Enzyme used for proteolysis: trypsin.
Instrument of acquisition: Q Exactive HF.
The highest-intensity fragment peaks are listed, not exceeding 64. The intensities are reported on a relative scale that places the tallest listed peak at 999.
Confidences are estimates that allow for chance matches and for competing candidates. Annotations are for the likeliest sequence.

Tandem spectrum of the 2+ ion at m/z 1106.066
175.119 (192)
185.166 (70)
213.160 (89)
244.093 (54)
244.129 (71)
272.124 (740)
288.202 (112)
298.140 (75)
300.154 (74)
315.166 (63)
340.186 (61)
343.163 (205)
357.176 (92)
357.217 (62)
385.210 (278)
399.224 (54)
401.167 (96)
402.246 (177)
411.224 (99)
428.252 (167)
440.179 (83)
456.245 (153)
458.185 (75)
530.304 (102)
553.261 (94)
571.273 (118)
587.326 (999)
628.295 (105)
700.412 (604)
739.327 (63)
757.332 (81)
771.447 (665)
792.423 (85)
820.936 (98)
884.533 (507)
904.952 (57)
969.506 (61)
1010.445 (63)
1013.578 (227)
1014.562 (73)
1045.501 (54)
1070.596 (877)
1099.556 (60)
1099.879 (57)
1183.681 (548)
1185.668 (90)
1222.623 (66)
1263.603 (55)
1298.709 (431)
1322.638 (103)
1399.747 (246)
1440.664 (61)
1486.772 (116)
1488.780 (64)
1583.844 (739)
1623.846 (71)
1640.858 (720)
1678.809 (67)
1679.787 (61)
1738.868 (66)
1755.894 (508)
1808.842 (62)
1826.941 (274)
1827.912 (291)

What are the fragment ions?
* 175.119 = y1 +R
* 288.202 = y2 +L
* 402.246 = y3 +N
* 530.304 = y4 +Q
* 587.326 = y5 +G
* 700.412 = y6 +L
* 771.447 = y7 +A
* 884.533 = y8 +L
* 1013.578 = y9 +E
* 1070.596 = y10 +G
* 1183.681 = y11 +L
* 1298.709 = y12 +D
* 1399.747 = y13 +T
* 1486.772 = y14 +S
* 1583.844 = y15 +P
* 792.423 = y15^2
* 1640.858 = y16 +G
* 820.936 = y16^2
* 1755.894 = y17 +D
* 1826.941 = y18 +A
* 272.124 = b3 +GDV
* 385.210 = b4 +L
* 456.245 = b5 +A
* 571.273 = b6 +D
* 628.295 = b7 +G
* 1623.846 = y16-17
* 1738.868 = y17-17
* 904.952 = y18-18^2
* 553.261 = b6-18
* 1010.445 = b11-18
* 244.129 = a3
* 428.252 = a5
* 185.166 = VL-28 internal
* 213.160 = VL internal
* 244.093 = ADG internal
* 300.154 = LAD internal
* 343.163 = GPST internal
* 357.176 = LADG internal
* 399.224 = DVLA internal
* 401.167 = PSTD internal

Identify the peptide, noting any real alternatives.
GDVLADGPSTDLGELALGQNLR (99%)

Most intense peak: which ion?
m/z 587.326 corresponds to y5, i.e. the last 5 residues (GQNLR), charge 1+.

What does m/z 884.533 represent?
m/z 884.533 corresponds to y8, i.e. the last 8 residues (LALGQNLR), charge 1+.